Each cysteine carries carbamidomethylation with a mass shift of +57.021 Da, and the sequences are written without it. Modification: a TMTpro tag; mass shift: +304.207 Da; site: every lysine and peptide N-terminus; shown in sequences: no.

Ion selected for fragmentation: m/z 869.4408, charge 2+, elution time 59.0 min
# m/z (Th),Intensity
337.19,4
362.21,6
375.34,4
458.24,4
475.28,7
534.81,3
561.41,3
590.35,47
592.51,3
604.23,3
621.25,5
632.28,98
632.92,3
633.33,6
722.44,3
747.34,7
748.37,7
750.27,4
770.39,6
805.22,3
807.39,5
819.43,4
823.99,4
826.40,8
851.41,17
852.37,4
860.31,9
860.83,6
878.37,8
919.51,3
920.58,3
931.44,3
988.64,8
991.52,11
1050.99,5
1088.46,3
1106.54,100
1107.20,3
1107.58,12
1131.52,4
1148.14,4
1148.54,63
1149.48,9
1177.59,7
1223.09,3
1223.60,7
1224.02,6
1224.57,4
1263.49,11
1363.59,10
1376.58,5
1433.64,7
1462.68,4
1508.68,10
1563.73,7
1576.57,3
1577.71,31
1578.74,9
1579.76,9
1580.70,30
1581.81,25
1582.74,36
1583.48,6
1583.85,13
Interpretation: GLDCGALDAGEVTR
Confidence: very high, 99%
Next best: none
Mods: only the fixed ones
Chemical formula: C65[13C]7H121N19[15N]2O26S
Calculated mass: 1736.8688 Da
Precursor mass error: -1.0 ppm
Backbone bonds with an ion: 12 of 13
Protein's organism: Streptomyces formicae
Matched peaks: b1 362.21 | y3 375.34 | b2 475.28 | y5 561.41 | b3 590.35 | y6 632.28 | a4 722.44 | y7 747.34 | b4 750.27 | b5 807.39 | b6 878.37 | y9 931.44 | y10 988.64 | b7 991.52 | b8-H2O 1088.46 | b8 1106.54 | y11-NH3 1131.52 | y11 1148.54 | y11 isotope 1149.48 | b9 1177.59 | y12 1263.49 | b11 1363.59 | y13 1376.58 | b12 1462.68 | b13 1563.73

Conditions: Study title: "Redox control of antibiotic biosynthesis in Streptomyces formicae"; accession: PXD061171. Sample species: Streptomyces formicae. Sample details: material: whole-cell biomass; medium: SFM agar; time: 5 days growth. Enzyme used for proteolysis: trypsin. Measured on Orbitrap Eclipse (CID). Fragment tolerance: 0.5 m/z.